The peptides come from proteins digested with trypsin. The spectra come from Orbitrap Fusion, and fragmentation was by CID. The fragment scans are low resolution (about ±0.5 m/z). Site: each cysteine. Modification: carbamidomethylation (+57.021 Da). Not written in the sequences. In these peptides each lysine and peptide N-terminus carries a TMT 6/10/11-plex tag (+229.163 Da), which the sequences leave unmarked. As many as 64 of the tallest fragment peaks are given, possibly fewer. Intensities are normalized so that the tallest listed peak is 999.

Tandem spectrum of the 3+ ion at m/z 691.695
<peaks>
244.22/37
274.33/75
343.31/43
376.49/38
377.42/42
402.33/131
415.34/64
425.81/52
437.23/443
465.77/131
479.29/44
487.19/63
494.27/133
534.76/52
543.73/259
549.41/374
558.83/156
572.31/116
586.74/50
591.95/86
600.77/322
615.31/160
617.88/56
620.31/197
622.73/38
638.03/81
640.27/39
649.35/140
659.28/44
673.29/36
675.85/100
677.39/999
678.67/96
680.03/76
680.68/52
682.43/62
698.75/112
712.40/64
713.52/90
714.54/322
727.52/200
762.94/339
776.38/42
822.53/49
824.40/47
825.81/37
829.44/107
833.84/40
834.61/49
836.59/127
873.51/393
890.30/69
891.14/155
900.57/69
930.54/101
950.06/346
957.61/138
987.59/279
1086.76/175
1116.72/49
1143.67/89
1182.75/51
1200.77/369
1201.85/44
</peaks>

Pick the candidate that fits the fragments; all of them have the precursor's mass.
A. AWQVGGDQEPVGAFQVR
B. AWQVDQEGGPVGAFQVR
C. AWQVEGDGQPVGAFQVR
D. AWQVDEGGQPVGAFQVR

Final answer: B, AWQVDQEGGPVGAFQVR.

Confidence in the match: 0.99
Labelled peaks: 274.33: y2, 402.33: y3, 549.41: y4, 620.31: y5, 677.39: y6, 776.38: y7, 873.51: y8, 437.23: y8(2+), 930.54: y9, 465.77: y9(2+), 987.59: y10, 494.27: y10(2+), 1116.72: y11, 558.83: y11(2+), 680.68: y13(2+), 487.19: b2, 615.31: b3, 714.54: b4, 829.44: b5, 957.61: b6, 1086.76: b7, 1143.67: b8, 572.31: b8(2+), 1200.77: b9, 600.77: b9(2+), 649.35: b10(2+), 698.75: b11(2+), 727.52: b12(2+), 762.94: b13(2+), 836.59: b14(2+), 900.57: b15(2+), 950.06: b16(2+), 1182.75: b9-H2O, 591.95: b9-H2O(2+), 1201.85: b9 M+1